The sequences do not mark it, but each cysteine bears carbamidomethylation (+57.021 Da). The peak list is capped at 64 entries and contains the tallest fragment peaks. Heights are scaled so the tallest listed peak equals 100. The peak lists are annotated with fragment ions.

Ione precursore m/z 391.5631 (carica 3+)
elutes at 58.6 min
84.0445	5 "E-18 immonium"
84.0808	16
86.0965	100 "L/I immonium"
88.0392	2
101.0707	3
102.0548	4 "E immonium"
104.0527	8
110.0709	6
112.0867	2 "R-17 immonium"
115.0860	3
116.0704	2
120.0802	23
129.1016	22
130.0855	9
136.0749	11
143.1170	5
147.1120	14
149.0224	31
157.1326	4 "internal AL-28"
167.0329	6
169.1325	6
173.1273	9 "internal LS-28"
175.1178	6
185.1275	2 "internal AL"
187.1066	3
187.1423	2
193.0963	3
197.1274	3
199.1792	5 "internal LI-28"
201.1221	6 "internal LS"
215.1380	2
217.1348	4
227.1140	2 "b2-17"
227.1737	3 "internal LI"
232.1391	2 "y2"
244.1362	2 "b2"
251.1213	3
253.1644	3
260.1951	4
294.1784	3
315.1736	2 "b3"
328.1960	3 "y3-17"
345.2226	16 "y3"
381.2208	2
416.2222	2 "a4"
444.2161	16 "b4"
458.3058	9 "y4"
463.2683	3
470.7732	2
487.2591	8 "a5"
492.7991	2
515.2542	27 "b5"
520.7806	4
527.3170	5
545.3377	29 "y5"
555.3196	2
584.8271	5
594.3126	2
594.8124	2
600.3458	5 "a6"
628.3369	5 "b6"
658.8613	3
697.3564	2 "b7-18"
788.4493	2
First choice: SRAEALSLIRG
Confidence: near certain, 99%
PTMs: none | Elemental formula: C49H89N17O16 | Calculated mass: 1171.6673 Da | Mass error: +0.1 ppm | Backbone bonds with an ion: 8 of 10 | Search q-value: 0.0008 | Neutral mass: 1171.667 Da | Order not fixed by the main ion series: S1-R2, R10-G11

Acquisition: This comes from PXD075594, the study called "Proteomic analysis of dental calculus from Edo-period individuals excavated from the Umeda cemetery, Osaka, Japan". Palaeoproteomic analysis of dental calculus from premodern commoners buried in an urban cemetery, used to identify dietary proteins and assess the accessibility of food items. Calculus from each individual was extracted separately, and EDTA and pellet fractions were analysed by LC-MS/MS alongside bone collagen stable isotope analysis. Sample details: organism: Homo sapiens; material: dental calculus (archaeological). Digestion enzyme: trypsin. Mass spectrometer Q Exactive Plus, fragmentation HCD.